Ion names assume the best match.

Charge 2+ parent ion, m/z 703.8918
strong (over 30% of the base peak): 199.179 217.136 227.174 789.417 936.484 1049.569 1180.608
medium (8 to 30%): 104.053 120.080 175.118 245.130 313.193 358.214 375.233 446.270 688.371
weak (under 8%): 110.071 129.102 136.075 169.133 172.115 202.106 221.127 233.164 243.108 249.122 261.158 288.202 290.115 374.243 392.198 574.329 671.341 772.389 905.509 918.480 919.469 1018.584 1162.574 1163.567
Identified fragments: 104.05 Imm-M | 120.08 Imm-F | 175.12 y1 | 199.18 a2 | 217.14 internal IM-CO | 221.13 internal FT-CO | 227.17 b2 | 233.16 internal LF-CO | 243.11 internal NQ | 245.13 internal IM | 249.12 internal FT | 261.16 internal LF | 288.20 y2 | 358.21 b3 | 375.23 y3 | 392.20 internal MLF | 446.27 y4 | 574.33 y5 | 671.34 y6-NH3 | 688.37 y6 | 772.39 y7-NH3 | 789.42 y7 | 918.48 y8-H2O | 936.48 y8 | 1049.57 y9 | 1180.61 y10
Top candidate: LIMLFTNQASIR
Est. probability: 99%
PTMs: none
Residues whose order the peaks leave open: none

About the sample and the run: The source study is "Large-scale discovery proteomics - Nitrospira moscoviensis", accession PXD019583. Species: Nitrospira moscoviensis. Sample details: run type: fraction series; strain: M-1; genome: NZ_CP011801.1; material: cells; medium: NOB mineral salts medium with nitrite; setting: membrane bioreactor, steady state; extract: soluble protein fraction, high pH reversed-phase fractionated; fraction: high pH fraction 8. Digestion protease: trypsin. The measurements were made on Q Exactive.